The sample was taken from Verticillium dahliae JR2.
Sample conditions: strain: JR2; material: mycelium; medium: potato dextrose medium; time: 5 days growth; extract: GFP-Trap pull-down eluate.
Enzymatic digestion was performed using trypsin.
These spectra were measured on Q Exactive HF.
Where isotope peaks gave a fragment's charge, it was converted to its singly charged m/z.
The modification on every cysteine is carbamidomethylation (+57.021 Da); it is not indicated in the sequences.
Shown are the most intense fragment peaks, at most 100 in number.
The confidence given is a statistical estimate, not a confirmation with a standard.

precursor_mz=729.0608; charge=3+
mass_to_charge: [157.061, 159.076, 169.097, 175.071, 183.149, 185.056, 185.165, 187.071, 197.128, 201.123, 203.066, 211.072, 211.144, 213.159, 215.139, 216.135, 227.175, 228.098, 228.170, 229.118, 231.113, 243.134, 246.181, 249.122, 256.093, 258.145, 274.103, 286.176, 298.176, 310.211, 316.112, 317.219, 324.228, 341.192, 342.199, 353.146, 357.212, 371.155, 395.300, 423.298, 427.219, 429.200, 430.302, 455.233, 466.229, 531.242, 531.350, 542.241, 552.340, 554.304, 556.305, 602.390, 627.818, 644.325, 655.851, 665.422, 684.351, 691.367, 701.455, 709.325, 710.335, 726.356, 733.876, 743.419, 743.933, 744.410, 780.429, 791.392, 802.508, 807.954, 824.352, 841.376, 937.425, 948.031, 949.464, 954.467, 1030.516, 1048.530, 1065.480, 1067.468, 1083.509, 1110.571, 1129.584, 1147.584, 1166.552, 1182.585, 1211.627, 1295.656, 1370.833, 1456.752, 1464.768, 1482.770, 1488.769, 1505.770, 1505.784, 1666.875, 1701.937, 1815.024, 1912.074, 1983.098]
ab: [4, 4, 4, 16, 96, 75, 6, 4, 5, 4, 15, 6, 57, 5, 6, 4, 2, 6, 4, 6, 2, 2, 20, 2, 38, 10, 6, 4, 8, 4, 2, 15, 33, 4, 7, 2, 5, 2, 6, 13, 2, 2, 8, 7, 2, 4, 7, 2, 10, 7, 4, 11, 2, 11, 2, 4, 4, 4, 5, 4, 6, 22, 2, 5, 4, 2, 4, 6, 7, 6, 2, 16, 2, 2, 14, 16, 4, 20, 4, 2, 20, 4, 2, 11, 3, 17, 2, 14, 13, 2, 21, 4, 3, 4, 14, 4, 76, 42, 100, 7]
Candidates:
1. DSAPLSEDALRDLTVATLAVK | 99%
Mods: none
Elemental formula: C94H161N25O34
Calculated monoisotopic mass: 2184.1638 Da
Mass error: -1.5 ppm
Source protein: MGS-like domain-containing protein (BJF96_g4752, A0A2J8CVR0)
Residues: 407-427
Organism: Verticillium dahliae
Annotation: 1912.07 -> y18; 183.15 -> internal PL-CO; 1701.94 -> y16; 185.06 -> b2-H2O; 211.14 -> internal PL; 1815.02 -> y17; 256.09 -> b3-H2O; 246.18 -> y2; 175.07 -> a2; 203.07 -> b2; 317.22 -> y3; 1370.83 -> y13; 602.39 -> y6; 430.30 -> y4; 298.18 -> internal PLS; 531.35 -> y5; 1983.10 -> y19; 802.51 -> y8; 807.95 -> y15++; 215.14 -> internal LT; 229.12 -> internal DL; 274.10 -> b3; 197.13 -> internal LT-H2O; 357.21 -> internal ATLA; 701.46 -> y7; 159.08 -> internal SA; 286.18 -> internal ATL; 228.17 -> y2-H2O; 169.10 -> internal AP; 201.12 -> internal LS; 187.07 -> internal DA; 371.16 -> b4; 316.11 -> internal EDA; 429.20 -> internal EDAL; 427.22 -> internal PLSE; 353.15 -> b4-H2O; 466.23 -> b5-H2O; 948.03 -> y18-NH3++